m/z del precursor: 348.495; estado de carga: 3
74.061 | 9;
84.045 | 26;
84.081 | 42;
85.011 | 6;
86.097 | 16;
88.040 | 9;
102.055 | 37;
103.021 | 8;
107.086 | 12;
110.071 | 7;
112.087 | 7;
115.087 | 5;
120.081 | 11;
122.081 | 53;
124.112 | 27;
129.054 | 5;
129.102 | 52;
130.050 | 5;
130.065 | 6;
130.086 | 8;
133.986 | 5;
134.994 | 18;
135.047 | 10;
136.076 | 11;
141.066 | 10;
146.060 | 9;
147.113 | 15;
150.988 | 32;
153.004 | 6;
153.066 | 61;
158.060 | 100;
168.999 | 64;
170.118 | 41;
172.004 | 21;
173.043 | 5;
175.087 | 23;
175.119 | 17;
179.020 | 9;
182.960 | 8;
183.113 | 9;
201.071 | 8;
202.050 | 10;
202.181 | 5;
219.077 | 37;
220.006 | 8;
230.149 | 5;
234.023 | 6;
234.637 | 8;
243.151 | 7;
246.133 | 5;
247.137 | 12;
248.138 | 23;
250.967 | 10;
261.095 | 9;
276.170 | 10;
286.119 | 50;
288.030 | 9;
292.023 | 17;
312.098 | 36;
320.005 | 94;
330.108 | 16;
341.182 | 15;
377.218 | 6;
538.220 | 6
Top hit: KFTEDEM[Oxidation]K 90%
Mods: oxidation on M7; Molecular formula: C44H70N10O17S; Calculated monoisotopic mass: 1042.4641 Da; Protein: Coatomer subunit gamma (SEC21, P32074); Species: Saccharomyces cerevisiae; Measured neutral mass: 1042.463 Da
Assigned peaks: 74.061 -> y(1)^2 | 84.045 -> imm(E-18) | 84.081 -> imm(K-17) | 88.040 -> imm(D) | 102.055 -> imm(E) | 120.081 -> imm(F) | 129.102 -> y(1)-18 | 130.086 -> y(1)-17 | 147.113 -> y(1) | 230.149 -> y(2)-64 | 261.095 -> y(4)-17^2 | 276.170 -> b(2) | 377.218 -> b(3) | 538.220 -> y(4)

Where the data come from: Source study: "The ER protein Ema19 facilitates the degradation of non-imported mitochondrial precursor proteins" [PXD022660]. Organisms in this study: Chlamydomonas reinhardtii and Saccharomyces cerevisiae. The protease here was trypsin. Note that the instrument was Q Exactive HF. Multiply charged fragments may be listed at their singly charged m/z, since the data were charge-deconvoluted.